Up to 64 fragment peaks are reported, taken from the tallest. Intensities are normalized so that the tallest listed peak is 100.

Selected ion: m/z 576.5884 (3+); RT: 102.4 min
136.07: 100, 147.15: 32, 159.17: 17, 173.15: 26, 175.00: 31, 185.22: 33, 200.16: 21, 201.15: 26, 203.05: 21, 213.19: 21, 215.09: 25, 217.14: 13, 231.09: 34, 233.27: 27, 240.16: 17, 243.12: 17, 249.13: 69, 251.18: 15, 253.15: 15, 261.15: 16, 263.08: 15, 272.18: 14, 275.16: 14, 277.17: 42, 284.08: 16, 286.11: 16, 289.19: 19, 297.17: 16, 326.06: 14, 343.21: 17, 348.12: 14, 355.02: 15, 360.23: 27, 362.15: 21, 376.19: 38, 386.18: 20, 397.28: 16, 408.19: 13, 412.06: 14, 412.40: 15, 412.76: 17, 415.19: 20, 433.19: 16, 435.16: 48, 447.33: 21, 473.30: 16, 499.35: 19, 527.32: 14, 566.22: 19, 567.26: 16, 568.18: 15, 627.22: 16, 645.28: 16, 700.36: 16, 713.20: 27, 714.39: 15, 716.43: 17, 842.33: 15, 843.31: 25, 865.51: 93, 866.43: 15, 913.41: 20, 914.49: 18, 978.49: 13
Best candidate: TEELGDVAAEFMC[Carbamidomethyl]QK [high, 99%]
Modified residues: carbamidomethylation on C13; Precursor mass error: -6.3 ppm; Explained intensity: 23%; Cleavages seen: 11 of 14; Precursor neutral mass: 1726.743 Da; Stretches of unproven order: T1-E2, G5-D6, V7-A8
Peaks accounted for:
- y(1)+, 147.15
- a(2)+, 203.05
- b(2)+, 231.09
- y(2)+, 275.16
- b(3)+, 360.23
- b(8)++, 408.19
- y(3)+, 435.16
- b(4)+, 473.30
- b(10)-H2O++, 499.35
- y(4)+, 566.22
- b(6)+, 645.28
- y(5)+, 713.20
- y(5)+ isotope, 714.39
- y(6)+, 842.33
- y(7)+, 913.41

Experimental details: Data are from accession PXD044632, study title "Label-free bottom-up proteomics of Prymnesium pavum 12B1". The sample is from Prymnesium parvum. Recorded for this sample: strain: 12B1; material: lyophilized cell pellet; extract: tryptic peptides (urea/SDS lysate). Protease used: trypsin. MS/MS on Orbitrap Fusion, fragmentation by HCD. Fragment tolerance: 0.5 m/z.